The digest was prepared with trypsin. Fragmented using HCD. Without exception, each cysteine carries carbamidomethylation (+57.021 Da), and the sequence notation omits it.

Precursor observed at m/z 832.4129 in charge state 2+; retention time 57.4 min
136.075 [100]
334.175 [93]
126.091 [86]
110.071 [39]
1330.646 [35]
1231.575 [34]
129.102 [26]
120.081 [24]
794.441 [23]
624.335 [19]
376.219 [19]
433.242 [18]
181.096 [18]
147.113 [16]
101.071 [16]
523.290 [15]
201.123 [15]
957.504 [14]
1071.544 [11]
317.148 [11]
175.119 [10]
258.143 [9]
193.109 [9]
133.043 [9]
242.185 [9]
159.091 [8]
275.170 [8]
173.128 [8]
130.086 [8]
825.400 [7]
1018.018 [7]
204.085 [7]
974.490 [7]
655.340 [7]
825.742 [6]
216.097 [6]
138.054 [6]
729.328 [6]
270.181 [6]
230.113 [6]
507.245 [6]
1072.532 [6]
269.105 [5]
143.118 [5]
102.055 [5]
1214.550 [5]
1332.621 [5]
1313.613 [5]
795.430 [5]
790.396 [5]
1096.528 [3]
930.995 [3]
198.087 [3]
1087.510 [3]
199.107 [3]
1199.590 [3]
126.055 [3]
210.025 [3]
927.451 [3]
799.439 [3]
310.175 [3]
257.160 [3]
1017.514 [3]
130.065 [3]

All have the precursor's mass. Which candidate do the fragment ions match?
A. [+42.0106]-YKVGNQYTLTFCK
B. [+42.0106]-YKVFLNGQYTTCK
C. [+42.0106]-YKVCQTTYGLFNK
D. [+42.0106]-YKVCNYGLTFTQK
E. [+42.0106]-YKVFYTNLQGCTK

D fits best. For the b and y ions, the match counts are 5 for A, 5 for B, 6 for C, 12 for D and 7 for E.

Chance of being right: 0.98
Peak identities: {"Q immonium": 101.071, "F immonium": 120.081, "y1-18": 129.102, "y1-17": 130.086, "C(cam) immonium": 133.043, "Y immonium": 136.075, "y1": 147.113, "internal-TQ": 230.113, "y2-18": 257.160, "y2-17": 258.143, "y2": 275.170, "b2-17": 317.148, "b2": 334.175, "y3": 376.219, "b3": 433.242, "y4": 523.290, "y5": 624.335, "y7": 794.441, "y8": 957.504, "y9": 1071.544, "y10-17": 1214.550, "y10": 1231.575, "y11-17": 1313.613, "y11": 1330.646}